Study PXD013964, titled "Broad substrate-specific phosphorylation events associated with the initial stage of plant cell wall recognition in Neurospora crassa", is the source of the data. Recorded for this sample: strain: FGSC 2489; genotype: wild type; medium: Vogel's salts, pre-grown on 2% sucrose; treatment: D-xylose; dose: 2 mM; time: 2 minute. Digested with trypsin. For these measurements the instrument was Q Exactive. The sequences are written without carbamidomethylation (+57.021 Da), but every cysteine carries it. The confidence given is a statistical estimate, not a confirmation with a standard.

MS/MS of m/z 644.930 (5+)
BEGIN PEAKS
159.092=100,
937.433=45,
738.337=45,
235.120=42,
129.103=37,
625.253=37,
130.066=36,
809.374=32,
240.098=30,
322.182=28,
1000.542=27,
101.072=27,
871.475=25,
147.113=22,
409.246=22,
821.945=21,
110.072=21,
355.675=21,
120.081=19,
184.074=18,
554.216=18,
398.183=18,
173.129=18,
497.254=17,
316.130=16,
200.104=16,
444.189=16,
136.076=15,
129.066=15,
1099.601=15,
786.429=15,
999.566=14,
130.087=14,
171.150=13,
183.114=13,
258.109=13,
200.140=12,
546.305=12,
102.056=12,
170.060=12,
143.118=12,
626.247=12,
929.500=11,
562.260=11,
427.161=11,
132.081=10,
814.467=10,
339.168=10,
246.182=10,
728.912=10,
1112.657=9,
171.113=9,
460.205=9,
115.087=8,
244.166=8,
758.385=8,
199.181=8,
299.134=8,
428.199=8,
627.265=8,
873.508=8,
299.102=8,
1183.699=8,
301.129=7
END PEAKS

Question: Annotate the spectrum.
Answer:
- y1, 147.113
- y2, 246.182
- y3, 409.246
- y4, 546.305
- y5^2, 322.182
- y6, 758.385
- y7, 871.475
- y8, 999.566
- y9, 1112.657
- y13^2, 728.912
- y14^2, 786.429
- y15^2, 821.945
- b5, 554.216
- b6, 625.253
- b7, 738.337
- b8, 809.374
- b9, 937.433
- b10^2, 562.260
- y1-H2O, 129.103
- y1-NH3, 130.087
- a2, 115.087
- VA-CO internal, 143.118
- VA internal, 171.113
- AQ internal, 200.104
- PH internal, 235.120
- EQ-H2O internal, 240.098
- EQ internal, 258.109
- HY internal, 301.129
- WE internal, 316.130
- PHY internal, 398.183
- QWE internal, 444.189
- PHYV internal, 497.254
- Imm-Q, 101.072
- Imm-E, 102.056
- Imm-H, 110.072
- Imm-Y, 136.076
- Imm-W, 159.092

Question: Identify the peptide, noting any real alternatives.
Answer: AACHNALAQWEQVVADTTAALKLDPHYVK
Certainty: 0.99

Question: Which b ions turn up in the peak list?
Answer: b5, b6, b7, b8, b9 and b10.